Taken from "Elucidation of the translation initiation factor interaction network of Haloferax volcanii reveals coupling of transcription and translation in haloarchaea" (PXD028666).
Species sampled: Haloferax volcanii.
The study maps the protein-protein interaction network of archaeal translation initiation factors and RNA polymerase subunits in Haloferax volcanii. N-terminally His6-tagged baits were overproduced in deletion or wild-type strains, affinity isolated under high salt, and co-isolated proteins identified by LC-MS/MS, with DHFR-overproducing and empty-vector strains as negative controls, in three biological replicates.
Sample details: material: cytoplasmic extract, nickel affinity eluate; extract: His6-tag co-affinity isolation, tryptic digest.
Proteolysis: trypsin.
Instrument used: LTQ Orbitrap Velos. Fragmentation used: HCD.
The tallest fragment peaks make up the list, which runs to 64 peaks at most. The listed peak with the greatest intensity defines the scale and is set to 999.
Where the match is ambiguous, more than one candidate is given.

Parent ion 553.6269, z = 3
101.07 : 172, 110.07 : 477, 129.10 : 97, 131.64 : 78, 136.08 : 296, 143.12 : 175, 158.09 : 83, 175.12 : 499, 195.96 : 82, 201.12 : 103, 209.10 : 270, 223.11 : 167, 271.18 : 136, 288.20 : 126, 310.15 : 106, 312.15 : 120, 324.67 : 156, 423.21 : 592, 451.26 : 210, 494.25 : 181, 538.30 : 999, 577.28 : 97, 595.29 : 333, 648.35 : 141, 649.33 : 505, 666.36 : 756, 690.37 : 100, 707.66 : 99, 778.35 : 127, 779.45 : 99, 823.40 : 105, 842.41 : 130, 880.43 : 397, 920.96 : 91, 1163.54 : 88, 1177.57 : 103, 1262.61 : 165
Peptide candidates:
1) VWHATLGDIQSYLR (very strong, 99%)
PTMs: none
Formula: C76H115N21O21
Calculated mass: 1657.8576 Da
Precursor error: +0.7 ppm
Intensity explained: 74%
Neutral mass: 1657.859 Da
Order not fixed by the main ion series: V1-H3, T5-D8
Assigned peaks:
101.07  immonium Q
110.07  immonium H
136.08  immonium Y
158.09  y1-NH3+
175.12  y1+
209.10  internal HA
271.18  y2-NH3+
288.20  y2+
324.67  y5-H2O++
423.21  b3+
451.26  y3+
494.25  b4+
538.30  y4+
577.28  b5-H2O+
648.35  y5-H2O+
649.33  y5-NH3+
666.36  y5+
690.37  b6-H2O+
779.45  y6+
880.43  b8+